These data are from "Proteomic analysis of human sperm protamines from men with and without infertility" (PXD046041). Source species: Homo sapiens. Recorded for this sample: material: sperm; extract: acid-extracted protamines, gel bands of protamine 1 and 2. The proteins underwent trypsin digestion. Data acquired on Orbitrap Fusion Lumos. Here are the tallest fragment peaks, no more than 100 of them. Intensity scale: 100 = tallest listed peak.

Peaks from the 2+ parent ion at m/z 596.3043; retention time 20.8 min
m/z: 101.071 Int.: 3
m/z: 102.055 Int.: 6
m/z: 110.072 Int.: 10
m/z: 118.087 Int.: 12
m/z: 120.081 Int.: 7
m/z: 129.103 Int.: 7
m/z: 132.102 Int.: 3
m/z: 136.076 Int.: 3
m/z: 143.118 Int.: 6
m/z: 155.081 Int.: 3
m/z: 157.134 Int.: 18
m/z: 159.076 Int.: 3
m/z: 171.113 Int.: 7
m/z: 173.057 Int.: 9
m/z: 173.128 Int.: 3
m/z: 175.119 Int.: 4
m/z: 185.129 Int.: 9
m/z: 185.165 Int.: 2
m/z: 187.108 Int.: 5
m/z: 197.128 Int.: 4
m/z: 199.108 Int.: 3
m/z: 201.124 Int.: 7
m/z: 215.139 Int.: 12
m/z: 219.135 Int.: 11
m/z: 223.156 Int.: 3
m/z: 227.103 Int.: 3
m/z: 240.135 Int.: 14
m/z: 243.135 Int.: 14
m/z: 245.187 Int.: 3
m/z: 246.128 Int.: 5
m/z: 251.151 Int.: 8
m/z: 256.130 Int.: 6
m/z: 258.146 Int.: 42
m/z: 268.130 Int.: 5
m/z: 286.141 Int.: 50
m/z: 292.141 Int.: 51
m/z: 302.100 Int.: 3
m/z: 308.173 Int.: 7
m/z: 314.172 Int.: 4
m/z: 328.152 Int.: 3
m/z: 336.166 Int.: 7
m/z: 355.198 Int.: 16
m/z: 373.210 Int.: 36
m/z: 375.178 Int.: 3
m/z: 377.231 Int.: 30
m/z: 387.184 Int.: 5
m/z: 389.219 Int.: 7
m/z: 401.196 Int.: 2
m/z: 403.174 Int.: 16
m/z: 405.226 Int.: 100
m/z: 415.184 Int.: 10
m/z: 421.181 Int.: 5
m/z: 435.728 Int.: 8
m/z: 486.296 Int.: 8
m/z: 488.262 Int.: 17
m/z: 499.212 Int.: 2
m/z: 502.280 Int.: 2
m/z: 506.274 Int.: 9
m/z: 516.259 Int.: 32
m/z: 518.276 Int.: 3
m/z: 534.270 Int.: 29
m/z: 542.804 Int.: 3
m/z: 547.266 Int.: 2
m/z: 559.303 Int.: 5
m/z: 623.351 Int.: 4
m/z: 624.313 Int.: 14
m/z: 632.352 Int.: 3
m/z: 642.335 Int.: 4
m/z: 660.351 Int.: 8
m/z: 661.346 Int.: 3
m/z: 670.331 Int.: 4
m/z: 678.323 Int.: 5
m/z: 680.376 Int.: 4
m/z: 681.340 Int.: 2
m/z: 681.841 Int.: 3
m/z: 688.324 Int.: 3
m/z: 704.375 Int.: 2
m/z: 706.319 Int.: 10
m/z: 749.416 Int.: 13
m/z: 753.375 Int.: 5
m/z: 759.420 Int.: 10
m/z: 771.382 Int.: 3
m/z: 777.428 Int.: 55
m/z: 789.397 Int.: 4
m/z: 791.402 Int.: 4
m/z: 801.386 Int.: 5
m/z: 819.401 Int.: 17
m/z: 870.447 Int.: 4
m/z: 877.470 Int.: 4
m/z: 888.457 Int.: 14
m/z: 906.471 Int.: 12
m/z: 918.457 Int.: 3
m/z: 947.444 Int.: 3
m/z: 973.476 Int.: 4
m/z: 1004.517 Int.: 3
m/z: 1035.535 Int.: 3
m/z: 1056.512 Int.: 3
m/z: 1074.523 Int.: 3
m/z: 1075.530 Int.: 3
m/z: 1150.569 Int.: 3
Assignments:
* 118.087 = y1 +V
* 219.135 = y2 +T
* 373.210 = y4 +PG
* 486.296 = y5 +I
* 623.351 = y6 +H
* 680.376 = y7 +G
* 777.428 = y8 +P
* 389.219 = y8^2+
* 906.471 = y9 +E
* 173.057 = b2 +DG
* 286.141 = b3 +I
* 415.184 = b4 +E
* 706.319 = b7 +PGH
* 819.401 = b8 +I
* 973.476 = b10 +PG
* 1074.523 = b11 +T
* 201.124 = y2-H2O
* 355.198 = y4-H2O
* 759.420 = y8-H2O
* 888.457 = y9-H2O
* 268.130 = b3-H2O
* 801.386 = b8-H2O
* 401.196 = b8-H2O^2+
* 1056.512 = b11-H2O
* 258.146 = a3
* 678.323 = a7
* 256.130 = int. PGT
* 292.141 = int. PGH
* 308.173 = int. GHI
* 405.226 = int. PGHI
* 421.181 = int. EPGH
* 502.280 = int. PGHIP
* 559.303 = int. PGHIPG
* 102.055 = imm E
* 110.072 = imm H
* 1075.530 = b11 M+1
Possible sequences:
  DGIEPGHIPGTV, probability 0.99
Molecular formula: C52H82N14O18 | Monoisotopic mass: 1190.5932 Da | Precursor mass error: +0.8 ppm | Bond coverage: 9 of 11 | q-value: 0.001 | Taxon: Homo sapiens